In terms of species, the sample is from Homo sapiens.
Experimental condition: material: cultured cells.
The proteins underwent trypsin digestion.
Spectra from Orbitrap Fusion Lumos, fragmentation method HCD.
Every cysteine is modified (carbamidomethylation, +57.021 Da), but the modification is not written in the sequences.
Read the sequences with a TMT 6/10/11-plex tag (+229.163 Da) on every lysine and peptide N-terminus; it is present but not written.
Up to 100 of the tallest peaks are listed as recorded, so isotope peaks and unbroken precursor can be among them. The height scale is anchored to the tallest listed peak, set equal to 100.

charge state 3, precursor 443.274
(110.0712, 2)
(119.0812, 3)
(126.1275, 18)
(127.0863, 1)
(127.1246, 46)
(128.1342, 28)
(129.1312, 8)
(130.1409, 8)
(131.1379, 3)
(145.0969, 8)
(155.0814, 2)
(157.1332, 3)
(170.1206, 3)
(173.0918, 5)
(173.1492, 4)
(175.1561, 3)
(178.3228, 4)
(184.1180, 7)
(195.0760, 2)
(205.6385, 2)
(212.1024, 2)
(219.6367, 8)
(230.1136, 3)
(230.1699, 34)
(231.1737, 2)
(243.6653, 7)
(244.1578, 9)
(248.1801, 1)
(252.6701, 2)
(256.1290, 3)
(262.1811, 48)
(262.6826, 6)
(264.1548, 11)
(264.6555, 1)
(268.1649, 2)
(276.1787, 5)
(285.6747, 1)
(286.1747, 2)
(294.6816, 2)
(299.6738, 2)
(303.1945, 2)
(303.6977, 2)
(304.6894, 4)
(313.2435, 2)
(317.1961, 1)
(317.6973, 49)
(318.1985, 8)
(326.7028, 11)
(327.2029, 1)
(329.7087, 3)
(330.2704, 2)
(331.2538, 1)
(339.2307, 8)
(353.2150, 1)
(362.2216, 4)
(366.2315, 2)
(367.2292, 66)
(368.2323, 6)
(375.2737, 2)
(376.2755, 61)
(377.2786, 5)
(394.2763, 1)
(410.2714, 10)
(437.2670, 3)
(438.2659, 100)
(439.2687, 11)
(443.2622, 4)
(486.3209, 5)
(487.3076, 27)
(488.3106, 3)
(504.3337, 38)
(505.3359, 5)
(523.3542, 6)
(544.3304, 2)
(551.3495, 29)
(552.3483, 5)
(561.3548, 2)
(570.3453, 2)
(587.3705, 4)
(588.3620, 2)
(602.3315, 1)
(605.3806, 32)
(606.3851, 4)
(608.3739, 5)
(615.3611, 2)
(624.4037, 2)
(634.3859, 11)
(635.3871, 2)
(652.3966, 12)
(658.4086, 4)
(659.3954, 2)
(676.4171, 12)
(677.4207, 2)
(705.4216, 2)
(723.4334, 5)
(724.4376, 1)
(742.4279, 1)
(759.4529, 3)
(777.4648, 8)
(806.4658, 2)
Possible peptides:
- HAITATQK (very strong)
PTMs: only the fixed ones
Elemental formula: C53[13C]8H104N14[15N]2O16
Matched intensity: 84%
Bond coverage: 7 of 7
Species: Homo sapiens
Peptide ends: one end was not made by the enzyme
Residues the ladder does not order: none
Fragment ions:
- b2, 438.2659
- b1, 367.2292
- y1, 376.2755
- b4-H2O 2+, 317.6973
- tag reporter, 127.1246
- y2, 504.3337
- cleaved tag, 230.1699
- y3, 605.3806
- b3, 551.3495
- tag reporter, 128.1342
- y2-NH3, 487.3076
- tag reporter, 126.1275
- b4, 652.3966
- y4, 676.4171
- b2 iso1, 439.2687
- b4-H2O, 634.3859
- b4 2+, 326.7028
- a2, 410.2714
- y2-NH3 2+, 244.1578
- a1, 339.2307
- b2 2+, 219.6367
- b4-H2O 2+ iso1, 318.1985
- TA-CO internal, 145.0969
- tag reporter, 130.1409
- y5, 777.4648
- tag reporter, 129.1312
- b1 2+, 184.1180
- a3, 523.3542
- b1 iso1, 368.2323
- y1 iso1, 377.2786
- b3 2+, 276.1787
- y2-H2O, 486.3209
- y2 iso1, 505.3359
- TA internal, 173.0918
- b5, 723.4334
- b3 iso1, 552.3483
- y4-H2O, 658.4086
- y3 iso1, 606.3851
- b5 2+, 362.2216
- y3-H2O, 587.3705
- y5-H2O, 759.4529
- y2-NH3 iso1, 488.3106
- TQ internal, 230.1136
- p-H2O 3+, 437.2670
- y4-H2O 2+, 329.7087
- tag reporter, 131.1379
- b5-H2O, 705.4216
- y3-NH3 2+, 294.6816
- y4 iso1, 677.4207
- y3 2+, 303.1945
- b6-H2O, 806.4658
- y4-NH3, 659.3954
- TQ-H2O internal, 212.1024
- AIT-H2O internal, 268.1649
- AIT internal, 286.1747
- b4-H2O iso1, 635.3871
- H immonium, 110.0712
- y2 2+, 252.6701
- a4, 624.4037
- cleaved tag iso1, 231.1737
- TA-H2O internal, 155.0814
- b5-H2O 2+, 353.2150
- b5 iso1, 724.4376
- b4 2+ iso1, 327.2029